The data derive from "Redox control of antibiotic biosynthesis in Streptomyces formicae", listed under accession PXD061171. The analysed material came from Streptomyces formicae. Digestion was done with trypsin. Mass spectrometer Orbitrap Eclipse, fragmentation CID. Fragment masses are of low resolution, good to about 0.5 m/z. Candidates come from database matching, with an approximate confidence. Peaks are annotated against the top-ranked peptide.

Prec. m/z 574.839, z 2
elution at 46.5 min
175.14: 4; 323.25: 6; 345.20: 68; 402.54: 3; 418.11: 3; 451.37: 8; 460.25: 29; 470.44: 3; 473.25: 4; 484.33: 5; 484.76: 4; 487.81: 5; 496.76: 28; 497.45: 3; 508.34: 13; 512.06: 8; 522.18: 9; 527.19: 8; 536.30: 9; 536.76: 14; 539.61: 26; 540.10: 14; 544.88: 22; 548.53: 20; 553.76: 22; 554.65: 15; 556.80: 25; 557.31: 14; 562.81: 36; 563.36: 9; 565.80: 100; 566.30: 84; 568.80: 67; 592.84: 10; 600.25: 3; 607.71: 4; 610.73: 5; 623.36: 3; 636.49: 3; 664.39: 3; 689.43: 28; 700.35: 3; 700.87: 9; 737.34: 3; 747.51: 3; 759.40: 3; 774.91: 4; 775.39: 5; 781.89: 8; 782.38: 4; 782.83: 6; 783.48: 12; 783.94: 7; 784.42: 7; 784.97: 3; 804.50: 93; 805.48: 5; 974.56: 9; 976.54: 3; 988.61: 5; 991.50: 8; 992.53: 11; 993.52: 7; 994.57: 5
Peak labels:
ion	m/z
y1+ +R	175.14
y3+ +LG	345.20
y4+ +D	460.25
b3+ +[+304.2071]-LRD	689.43
b4+ +D	804.50
b6+ +LG	974.56
b2-NH3+ or y5-H2O+	557.31
p-H2O++	565.80
b4+ 13C	805.48
Plausible peptides:
  [+304.2071]-LRDDLGR	leaning